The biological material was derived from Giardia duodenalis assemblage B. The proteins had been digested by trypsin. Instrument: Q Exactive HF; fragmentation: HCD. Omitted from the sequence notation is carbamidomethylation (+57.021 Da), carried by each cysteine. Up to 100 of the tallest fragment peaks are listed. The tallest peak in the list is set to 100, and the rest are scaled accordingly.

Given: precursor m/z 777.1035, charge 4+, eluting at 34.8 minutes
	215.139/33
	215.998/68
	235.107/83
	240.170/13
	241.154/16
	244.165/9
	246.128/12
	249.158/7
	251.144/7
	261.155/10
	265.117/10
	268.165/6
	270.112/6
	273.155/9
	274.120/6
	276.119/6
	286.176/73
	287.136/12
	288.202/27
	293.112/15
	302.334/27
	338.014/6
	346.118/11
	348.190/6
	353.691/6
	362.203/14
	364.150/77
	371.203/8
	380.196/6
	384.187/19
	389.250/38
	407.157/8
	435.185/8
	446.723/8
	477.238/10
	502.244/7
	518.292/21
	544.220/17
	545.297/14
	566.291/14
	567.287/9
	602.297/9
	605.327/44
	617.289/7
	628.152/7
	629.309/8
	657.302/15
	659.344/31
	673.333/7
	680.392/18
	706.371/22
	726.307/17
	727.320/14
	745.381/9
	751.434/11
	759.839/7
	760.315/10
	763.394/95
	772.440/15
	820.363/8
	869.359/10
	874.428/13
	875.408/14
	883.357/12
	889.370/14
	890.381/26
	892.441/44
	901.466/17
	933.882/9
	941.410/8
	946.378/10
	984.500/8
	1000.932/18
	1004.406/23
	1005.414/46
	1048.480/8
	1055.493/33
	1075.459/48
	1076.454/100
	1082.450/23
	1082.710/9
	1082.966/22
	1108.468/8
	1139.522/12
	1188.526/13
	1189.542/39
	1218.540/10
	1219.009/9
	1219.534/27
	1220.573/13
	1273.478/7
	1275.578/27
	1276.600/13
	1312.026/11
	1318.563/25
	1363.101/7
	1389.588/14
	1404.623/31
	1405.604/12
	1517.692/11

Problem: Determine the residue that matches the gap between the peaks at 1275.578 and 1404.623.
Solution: Delta = 129.045; match: glutamate (E) (residue mass 129.043).

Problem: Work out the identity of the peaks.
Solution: y4 = 389.250 | y5 +E = 518.292 | y6 +S = 605.327 | y7 +T = 706.371 | y7++ = 353.691 | y8 +G = 763.394 | y9 +E = 892.441 | y9++ = 446.723 | y10 +Y = 1055.493 | y11 +Y = 1218.540 | y12 +G = 1275.578 | y13 +E = 1404.623 | y14 +L = 1517.692 | y18++ = 1000.932 | y19++ +Y = 1082.450 | y21++ +CI = 1219.009 | b3 +ALT = 286.176 | y8-H2O = 745.381 | y9-H2O = 874.428 | y9-NH3 = 875.408 | b3-H2O = 268.165 | internal TGQ = 287.136 | internal GQC = 346.118 | internal PTGQ = 384.187 | internal PTGQC = 544.220 | internal PTGQCI = 657.302

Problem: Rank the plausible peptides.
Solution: ALTPTGQCIYGCEHLEGYYEGTSEGGKK
Match confidence: 99%